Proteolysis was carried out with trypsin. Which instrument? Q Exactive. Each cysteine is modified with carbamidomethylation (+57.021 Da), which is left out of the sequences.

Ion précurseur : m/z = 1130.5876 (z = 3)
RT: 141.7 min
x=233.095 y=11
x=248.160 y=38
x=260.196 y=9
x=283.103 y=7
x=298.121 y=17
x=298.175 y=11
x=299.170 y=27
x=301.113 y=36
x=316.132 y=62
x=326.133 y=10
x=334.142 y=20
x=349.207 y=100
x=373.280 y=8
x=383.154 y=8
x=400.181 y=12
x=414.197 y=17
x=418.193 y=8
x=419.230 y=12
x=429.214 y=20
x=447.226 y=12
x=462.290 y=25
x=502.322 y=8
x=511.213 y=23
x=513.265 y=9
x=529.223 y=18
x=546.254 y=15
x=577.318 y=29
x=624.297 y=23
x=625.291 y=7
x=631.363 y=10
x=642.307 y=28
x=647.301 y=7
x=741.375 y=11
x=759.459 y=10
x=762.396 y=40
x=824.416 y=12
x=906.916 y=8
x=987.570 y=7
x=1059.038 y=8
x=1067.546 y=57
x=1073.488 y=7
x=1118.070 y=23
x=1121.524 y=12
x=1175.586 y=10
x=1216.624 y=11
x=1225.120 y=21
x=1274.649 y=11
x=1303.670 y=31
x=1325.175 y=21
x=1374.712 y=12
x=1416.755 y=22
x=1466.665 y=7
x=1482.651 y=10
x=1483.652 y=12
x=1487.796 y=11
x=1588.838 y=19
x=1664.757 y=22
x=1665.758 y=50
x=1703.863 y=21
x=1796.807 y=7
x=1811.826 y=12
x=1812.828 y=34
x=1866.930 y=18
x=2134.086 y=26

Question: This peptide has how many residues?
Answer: Its length is 31 residues.

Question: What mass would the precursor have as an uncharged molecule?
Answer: The calculation (m/z − 1.00728) × 3 returns 3388.741 Da.

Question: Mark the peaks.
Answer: 260.196 y(2) +LK, 373.280 y(3) +L, 502.322 y(4) +E, 631.363 y(5) +E, 759.459 y(6) +K, 987.570 y(8) +EV, 1303.670 y(11) +SND, 1416.755 y(12) +L, 1487.796 y(13) +A, 1588.838 y(14) +T, 1703.863 y(15) +D, 1866.930 y(16) +Y, 2134.086 y(19) +PGL, 1067.546 y(19)++, 1118.070 y(20)++ +T, 1175.586 y(21)++ +D, 1225.120 y(22)++ +V, 1274.649 y(23)++ +V, 1325.175 y(24)++ +T, 1374.712 y(25)++ +V, 529.223 b(5), 642.307 b(6) +L, 741.375 b(7) +V, 1059.038 y(19)-NH3++, 326.133 b(3)-H2O, 383.154 b(4)-H2O, 511.213 b(5)-H2O, 624.297 b(6)-H2O, 824.416 b(8)-H2O, 299.170 GQL internal, 301.113 DGQ internal, 400.181 VDGQ internal, 414.197 DGQL internal, 546.254 PGLYD internal, 647.301 PGLYDT internal

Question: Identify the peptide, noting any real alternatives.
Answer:
1) EVDGQLVTVVDTPGLYDTALSNDEVKEELLK | 0.90

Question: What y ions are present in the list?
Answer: y2, y3, y4, y5, y6, y8, y11, y12, y13, y14, y15, y16, y19, y20, y21, y22, y23, y24 and y25.

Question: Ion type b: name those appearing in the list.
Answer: b5, b6 and b7.

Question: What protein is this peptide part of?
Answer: Uncharacterized LOC115582431 (LOC115582431, A0A671USS1), residues 296 to 326.

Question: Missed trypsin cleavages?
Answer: 1 altogether: after K26.